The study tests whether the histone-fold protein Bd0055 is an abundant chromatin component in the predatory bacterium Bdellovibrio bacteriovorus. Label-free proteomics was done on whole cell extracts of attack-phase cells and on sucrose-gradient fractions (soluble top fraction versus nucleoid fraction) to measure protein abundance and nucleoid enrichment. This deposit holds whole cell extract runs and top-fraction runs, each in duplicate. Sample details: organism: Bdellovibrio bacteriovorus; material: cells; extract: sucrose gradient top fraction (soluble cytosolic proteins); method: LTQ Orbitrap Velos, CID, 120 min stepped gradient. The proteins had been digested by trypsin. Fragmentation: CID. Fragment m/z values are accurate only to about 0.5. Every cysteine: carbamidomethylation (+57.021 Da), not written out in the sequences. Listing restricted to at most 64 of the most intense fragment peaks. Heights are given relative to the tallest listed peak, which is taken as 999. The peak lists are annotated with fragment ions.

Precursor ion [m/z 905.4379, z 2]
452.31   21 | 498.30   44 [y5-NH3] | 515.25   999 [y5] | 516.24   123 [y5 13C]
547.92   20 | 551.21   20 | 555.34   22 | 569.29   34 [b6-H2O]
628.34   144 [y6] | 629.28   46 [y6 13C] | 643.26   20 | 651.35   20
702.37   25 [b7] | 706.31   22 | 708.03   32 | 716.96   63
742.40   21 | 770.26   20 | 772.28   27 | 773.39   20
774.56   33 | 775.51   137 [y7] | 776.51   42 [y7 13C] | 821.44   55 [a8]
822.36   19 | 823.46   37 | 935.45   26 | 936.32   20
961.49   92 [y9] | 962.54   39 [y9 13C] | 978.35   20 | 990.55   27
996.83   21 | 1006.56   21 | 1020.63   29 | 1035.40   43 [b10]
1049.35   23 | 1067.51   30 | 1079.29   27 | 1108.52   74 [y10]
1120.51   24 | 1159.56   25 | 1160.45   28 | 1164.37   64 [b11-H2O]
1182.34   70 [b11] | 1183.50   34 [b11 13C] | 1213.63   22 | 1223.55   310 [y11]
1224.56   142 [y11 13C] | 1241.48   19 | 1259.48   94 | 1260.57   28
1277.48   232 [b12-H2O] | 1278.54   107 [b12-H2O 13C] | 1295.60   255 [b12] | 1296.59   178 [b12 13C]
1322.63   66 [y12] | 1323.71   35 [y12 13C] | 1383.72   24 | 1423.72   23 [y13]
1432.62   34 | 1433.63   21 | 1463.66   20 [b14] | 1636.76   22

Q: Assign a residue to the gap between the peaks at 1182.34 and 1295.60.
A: The gap equals 113.26 and corresponds to leucine or isoleucine (L/I), which has a residue mass of 113.08.

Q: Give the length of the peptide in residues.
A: Length: 17 residues.

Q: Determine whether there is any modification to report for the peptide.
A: Yes. Reportable: oxidation on M8.

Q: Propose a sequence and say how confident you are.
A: VEASTVDM[+15.9949]ADFIPATAR
Estimated probability: 99%
Could also be: none close

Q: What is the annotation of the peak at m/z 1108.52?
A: The ion y10 gives the peak at m/z 1108.52; it corresponds to the last 10 residues (MADFIPATAR), charge 1+.

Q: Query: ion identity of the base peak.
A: At m/z 515.25 the ion is y5, which denotes the last 5 residues (PATAR), charge 1+.